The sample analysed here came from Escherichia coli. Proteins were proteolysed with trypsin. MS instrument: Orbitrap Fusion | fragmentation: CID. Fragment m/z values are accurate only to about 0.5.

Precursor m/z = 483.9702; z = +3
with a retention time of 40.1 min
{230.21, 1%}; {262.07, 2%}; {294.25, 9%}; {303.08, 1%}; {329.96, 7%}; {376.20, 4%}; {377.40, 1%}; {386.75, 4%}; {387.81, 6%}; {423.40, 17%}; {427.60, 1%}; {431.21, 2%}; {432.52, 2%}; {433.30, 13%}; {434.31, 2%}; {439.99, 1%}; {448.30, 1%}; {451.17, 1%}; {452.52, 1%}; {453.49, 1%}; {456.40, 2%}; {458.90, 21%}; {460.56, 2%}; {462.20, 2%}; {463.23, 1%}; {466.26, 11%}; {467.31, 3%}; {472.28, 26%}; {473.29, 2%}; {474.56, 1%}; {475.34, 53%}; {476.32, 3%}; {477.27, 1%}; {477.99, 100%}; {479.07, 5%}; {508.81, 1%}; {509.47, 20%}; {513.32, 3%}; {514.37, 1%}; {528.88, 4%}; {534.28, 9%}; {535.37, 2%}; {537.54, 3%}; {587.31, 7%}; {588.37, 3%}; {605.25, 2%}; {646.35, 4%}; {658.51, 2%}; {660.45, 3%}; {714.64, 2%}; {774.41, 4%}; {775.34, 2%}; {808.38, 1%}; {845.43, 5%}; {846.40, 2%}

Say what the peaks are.
376.20 (y1) | 433.30 (y2) | 534.28 (y3) | 513.32 (b3) | 660.45 (b4) | 774.41 (b5) | 387.81 (b5^2) | 845.43 (b6) | 423.40 (b6^2) | 458.90 (b7^2) | 509.47 (b8^2) | 587.31 (y4-H2O) | 386.75 (y6-H2O^2) | 528.88 (b9-H2O^2) | 477.99 (prec-H2O^3) | 434.31 (y2 iso1) | 514.37 (b3 iso1) | 535.37 (y3 iso1) | 775.34 (b5 iso1) | 846.40 (b6 iso1)

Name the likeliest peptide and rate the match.
[TMT6plex]-VAIFNAATGK[TMT6plex] - 99%

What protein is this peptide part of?
Large ribosomal subunit protein uL24 (rplX, P60625), residues 70 to 79.